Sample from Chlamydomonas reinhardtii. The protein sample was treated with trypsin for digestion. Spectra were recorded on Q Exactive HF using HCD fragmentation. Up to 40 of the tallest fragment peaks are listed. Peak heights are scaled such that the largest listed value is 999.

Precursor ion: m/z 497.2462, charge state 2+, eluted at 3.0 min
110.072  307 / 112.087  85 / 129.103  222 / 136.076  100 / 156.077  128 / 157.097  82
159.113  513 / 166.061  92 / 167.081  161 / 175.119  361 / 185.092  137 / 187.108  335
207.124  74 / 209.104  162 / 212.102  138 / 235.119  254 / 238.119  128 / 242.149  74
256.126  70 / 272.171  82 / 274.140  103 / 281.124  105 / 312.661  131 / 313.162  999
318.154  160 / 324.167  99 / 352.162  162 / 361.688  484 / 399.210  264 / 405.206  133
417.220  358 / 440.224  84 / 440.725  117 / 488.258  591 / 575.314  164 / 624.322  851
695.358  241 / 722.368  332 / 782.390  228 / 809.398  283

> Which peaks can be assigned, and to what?
624.322 = y5 | 175.119 = y1 | 110.072 = imm(H) | 399.210 = y3 | 695.358 = y6 | 782.390 = y7 | 352.162 = b5-18 | 212.102 = b3 | 312.661 = y5^2+ | 281.124 = b4-18 | 112.087 = imm(R-17) | 440.224 = y8^2+

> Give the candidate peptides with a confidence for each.
#1 GGPSAPQSHR (confidence 99%)

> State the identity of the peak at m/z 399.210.
m/z 399.210 represents y3, namely the last 3 residues (SHR), charge 1+.

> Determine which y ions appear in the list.
y1, y3, y5, y6, y7 and y8.